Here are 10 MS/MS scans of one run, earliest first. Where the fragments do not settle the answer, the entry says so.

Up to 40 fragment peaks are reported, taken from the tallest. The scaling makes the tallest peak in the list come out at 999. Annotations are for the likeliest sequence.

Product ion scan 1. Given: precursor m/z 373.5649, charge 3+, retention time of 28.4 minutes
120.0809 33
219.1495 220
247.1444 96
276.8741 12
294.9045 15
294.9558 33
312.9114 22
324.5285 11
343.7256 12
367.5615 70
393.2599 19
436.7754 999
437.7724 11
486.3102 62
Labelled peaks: {"393.2599": "y6^2+", "436.7754": "y7^2+ +S", "486.3102": "y8^2+ +V", "247.1444": "b2 +FV", "219.1495": "a2", "367.5615": "p-H2O^3+", "120.0809": "immonium F"}
Ranked matches:
  FVSLVRKNR (0.90)
Precursor mass error: +0.8 ppm

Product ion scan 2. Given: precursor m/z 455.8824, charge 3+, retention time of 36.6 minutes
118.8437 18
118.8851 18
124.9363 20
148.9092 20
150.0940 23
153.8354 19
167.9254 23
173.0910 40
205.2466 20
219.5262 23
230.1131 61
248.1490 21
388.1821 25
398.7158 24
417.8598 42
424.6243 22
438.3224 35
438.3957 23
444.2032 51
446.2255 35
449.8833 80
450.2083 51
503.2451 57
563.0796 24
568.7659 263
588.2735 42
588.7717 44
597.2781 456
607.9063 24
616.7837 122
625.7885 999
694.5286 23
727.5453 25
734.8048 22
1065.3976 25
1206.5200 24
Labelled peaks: {"173.0910": "y2 +GP", "230.1131": "y3 +G", "388.1821": "y8^2+", "446.2255": "b9^2+", "503.2451": "b10^2+ +N", "568.7659": "b11^2+ +M", "597.2781": "b12^2+ +G", "625.7885": "b13^2+ +G", "588.2735": "b12-H2O^2+", "616.7837": "b13-H2O^2+", "449.8833": "p-H2O^3+", "450.2083": "p-NH3^3+", "588.7717": "b12-H2O^2+ isotope"}
Ranked matches:
  KSGNFGGSRNMGGP (0.90)
Precursor mass error: -0.1 ppm; Protein: Heterogeneous nuclear ribonucleoproteins A2/B1 (HNRNPA2B1, P22626)

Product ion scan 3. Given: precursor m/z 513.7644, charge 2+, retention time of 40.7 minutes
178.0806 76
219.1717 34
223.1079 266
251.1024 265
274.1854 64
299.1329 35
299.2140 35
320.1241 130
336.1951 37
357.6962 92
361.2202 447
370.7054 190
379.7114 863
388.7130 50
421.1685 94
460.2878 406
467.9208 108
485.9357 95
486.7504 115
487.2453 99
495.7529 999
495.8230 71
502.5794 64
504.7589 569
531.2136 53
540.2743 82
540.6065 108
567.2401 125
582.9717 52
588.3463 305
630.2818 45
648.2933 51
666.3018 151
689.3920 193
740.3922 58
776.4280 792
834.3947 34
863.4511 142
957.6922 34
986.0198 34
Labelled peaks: {"274.1854": "y2 +VR", "361.2202": "y3 +S", "460.2878": "y4 +V", "588.3463": "y5 +Q", "689.3920": "y6 +T", "776.4280": "y7 +S", "388.7130": "y7^2+", "863.4511": "y8 +S", "251.1024": "b2 +YS", "567.2401": "b5 +STQ", "666.3018": "b6 +V", "336.1951": "y6-H2O^2+", "379.7114": "y7-H2O^2+", "320.1241": "b3-H2O", "421.1685": "b4-H2O", "648.2933": "b6-H2O", "834.3947": "b8-H2O", "223.1079": "a2", "504.7589": "p-H2O^2+"}
Ranked matches:
  YSSTQVSVR (0.99)
Precursor mass error: +0.1 ppm; Protein: Dolichyl-diphosphooligosaccharide--protein glycosyltransferase 48 kDa subunit (DDOST, P39656)

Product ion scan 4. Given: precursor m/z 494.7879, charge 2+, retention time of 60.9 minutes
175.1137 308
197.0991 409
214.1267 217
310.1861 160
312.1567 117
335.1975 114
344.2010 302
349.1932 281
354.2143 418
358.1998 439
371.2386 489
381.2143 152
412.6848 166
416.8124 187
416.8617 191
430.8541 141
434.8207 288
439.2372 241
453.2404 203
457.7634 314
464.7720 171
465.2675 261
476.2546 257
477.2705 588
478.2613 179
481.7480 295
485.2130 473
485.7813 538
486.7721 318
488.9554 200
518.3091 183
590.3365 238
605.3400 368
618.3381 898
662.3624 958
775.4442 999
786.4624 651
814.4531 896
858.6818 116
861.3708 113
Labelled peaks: {"371.2386": "y3 +PVR", "518.3091": "y4 +F", "605.3400": "y5 +S", "662.3624": "y6 +G", "775.4442": "y7 +L", "214.1267": "b2 +GR", "618.3381": "b6", "358.1998": "b7^2+ +P", "814.4531": "b8 +V", "354.2143": "y3-NH3", "457.7634": "y8-NH3^2+", "310.1861": "b3-NH3", "349.1932": "b7-H2O^2+", "590.3365": "a6", "786.4624": "a8", "485.7813": "p-H2O^2+"}
Ranked matches:
  GRLGSFPVR (0.99)
Precursor mass error: -0.2 ppm; Protein: Nuclear pore complex protein Nup133 (NUP133, Q8WUM0)

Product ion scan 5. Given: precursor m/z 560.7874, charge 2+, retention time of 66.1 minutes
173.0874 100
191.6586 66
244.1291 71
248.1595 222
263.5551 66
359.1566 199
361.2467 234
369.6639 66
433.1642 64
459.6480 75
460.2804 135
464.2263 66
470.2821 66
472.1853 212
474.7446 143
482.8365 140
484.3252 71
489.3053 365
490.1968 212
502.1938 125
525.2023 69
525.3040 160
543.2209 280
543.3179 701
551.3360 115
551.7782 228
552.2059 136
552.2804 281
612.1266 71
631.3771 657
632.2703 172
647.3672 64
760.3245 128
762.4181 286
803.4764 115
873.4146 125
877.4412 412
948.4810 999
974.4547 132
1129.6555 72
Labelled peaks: {"248.1595": "y2 +TK", "361.2467": "y3 +I", "489.3053": "y4 +Q", "631.3771": "y6 +AA", "762.4181": "y7 +M", "877.4412": "y8 +D", "948.4810": "y9 +A", "474.7446": "y9^2+", "244.1291": "b3 +TAA", "359.1566": "b4 +D", "490.1968": "b5 +M", "632.2703": "b7 +AA", "760.3245": "b8 +Q", "873.4146": "b9 +I", "974.4547": "b10 +T", "543.3179": "y5-NH3", "472.1853": "b5-H2O", "543.2209": "b6-H2O", "551.7782": "p-H2O^2+", "552.2804": "p-H2O^2+ isotope"}
Ranked matches:
  TAADMAAQITK (0.99)
Precursor mass error: +0.7 ppm

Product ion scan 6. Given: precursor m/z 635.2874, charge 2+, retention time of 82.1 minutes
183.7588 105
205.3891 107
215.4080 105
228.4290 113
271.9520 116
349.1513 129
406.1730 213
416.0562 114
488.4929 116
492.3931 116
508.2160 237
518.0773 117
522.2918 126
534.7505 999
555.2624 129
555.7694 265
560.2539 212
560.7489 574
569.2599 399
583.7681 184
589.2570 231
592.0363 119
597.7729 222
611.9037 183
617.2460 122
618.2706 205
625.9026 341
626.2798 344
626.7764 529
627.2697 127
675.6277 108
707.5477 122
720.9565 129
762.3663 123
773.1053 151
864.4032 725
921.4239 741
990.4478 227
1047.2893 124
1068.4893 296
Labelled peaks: {"508.2160": "y6", "864.4032": "y9 +PMK", "921.4239": "y10 +G", "1068.4893": "y11 +F", "534.7505": "y11^2+", "349.1513": "b3 +SNF", "406.1730": "b4 +G", "762.3663": "b7 +PMK", "990.4478": "b10 +GGN", "569.2599": "b11^2+ +F", "597.7729": "b12^2+ +G", "617.2460": "b6-NH3", "560.2539": "b11-H2O^2+", "560.7489": "b11-NH3^2+", "589.2570": "b12-NH3^2+", "626.2798": "p-H2O^2+", "626.7764": "p-NH3^2+"}
Ranked matches:
  SNFGPMKGGNFGG (0.99)
Precursor mass error: -0.4 ppm

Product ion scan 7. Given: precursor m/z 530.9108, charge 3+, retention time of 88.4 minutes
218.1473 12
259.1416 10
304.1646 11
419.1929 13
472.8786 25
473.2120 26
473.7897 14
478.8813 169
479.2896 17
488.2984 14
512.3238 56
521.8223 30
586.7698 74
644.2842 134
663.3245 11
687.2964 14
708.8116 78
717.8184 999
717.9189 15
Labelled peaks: no assignments
Ranked matches: unidentified

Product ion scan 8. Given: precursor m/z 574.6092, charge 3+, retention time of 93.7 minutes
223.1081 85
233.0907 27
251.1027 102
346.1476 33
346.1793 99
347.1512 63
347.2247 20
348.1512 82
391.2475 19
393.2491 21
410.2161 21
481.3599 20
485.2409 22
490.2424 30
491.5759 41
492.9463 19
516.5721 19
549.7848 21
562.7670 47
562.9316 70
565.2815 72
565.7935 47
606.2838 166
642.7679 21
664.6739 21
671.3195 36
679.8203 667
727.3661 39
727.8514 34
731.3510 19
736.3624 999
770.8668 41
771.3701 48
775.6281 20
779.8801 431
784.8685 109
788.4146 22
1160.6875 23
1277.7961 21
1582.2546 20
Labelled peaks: {"562.7670": "y9^2+", "606.2838": "y10^2+ +S", "679.8203": "y11^2+ +F", "736.3624": "y12^2+ +I", "779.8801": "y13^2+ +S", "251.1027": "b2 +YS", "771.3701": "y6-H2O", "727.8514": "y12-NH3^2+", "770.8668": "y13-H2O^2+", "233.0907": "b2-H2O", "346.1793": "b3-H2O", "223.1081": "a2"}
Ranked matches:
  YSIFSYATKRQDNE (0.90)
Precursor mass error: +0.1 ppm; Protein: C-reactive protein (CRP, P02741)

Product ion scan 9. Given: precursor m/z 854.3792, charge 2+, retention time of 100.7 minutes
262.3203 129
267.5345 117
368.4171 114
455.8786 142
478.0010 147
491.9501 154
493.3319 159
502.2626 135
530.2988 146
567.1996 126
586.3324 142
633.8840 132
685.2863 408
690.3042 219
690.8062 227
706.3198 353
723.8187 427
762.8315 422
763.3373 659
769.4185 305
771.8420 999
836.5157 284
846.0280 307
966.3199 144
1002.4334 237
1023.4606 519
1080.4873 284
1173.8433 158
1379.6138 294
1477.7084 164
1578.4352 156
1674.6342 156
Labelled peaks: {"685.2863": "y7", "1002.4334": "y10 +GPY", "723.8187": "y15^2+", "706.3198": "b7", "763.3373": "b8 +G", "1023.4606": "b10 +PY", "1080.4873": "b11 +G", "1379.6138": "b15", "690.3042": "b15^2+", "771.8420": "b16^2+ +Y", "762.8315": "b16-H2O^2+", "690.8062": "b15^2+ isotope"}
Ranked matches:
  NFGGRSSGPYGGGGQYF (0.90)
Precursor mass error: +0.1 ppm

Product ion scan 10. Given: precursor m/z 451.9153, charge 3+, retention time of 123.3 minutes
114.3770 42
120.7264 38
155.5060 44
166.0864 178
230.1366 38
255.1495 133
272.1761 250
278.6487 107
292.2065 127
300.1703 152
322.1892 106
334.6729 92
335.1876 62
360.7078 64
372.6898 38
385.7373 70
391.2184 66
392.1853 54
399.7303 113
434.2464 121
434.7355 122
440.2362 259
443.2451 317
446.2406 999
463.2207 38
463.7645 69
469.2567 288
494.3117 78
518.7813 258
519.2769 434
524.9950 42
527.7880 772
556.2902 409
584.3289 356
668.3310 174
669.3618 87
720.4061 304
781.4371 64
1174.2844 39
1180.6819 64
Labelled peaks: {"322.1892": "y2 +FR", "469.2567": "y3 +F", "556.2902": "y4 +S", "278.6487": "y4^2+", "669.3618": "y5 +L", "335.1876": "y5^2+", "463.7645": "y7^2+ +EK", "527.7880": "y8^2+ +Q", "584.3289": "y9^2+ +L", "300.1703": "b2 +WL", "399.7303": "b6^2+", "443.2451": "b7^2+ +S", "518.7813": "y8-H2O^2+", "519.2769": "y8-NH3^2+", "668.3310": "b5-NH3", "334.6729": "b5-NH3^2+", "781.4371": "b6-NH3", "391.2184": "b6-NH3^2+", "434.2464": "b7-H2O^2+", "434.7355": "b7-NH3^2+", "272.1761": "a2", "446.2406": "p-NH3^3+"}
Ranked matches:
  WLQEKLSFFR (0.99)
Precursor mass error: -0.0 ppm; Protein: Glia maturation factor gamma (GMFG, O60234)

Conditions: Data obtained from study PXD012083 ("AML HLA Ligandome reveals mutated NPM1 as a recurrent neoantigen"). The sample material stems from Homo sapiens. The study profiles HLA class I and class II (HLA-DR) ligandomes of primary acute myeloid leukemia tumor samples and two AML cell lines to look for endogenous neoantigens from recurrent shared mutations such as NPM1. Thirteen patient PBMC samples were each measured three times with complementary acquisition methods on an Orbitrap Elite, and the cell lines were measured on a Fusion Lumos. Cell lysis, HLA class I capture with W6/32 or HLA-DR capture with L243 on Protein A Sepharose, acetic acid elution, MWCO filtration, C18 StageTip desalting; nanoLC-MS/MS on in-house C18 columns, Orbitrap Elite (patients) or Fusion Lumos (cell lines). The sample: material: peripheral blood mononuclear cells; clinical group: acute myeloid leukemia; extract: HLA-bound peptides (immunoprecipitation). Data were acquired on peptides that had not been treated with a protease. Fragmentation by CID.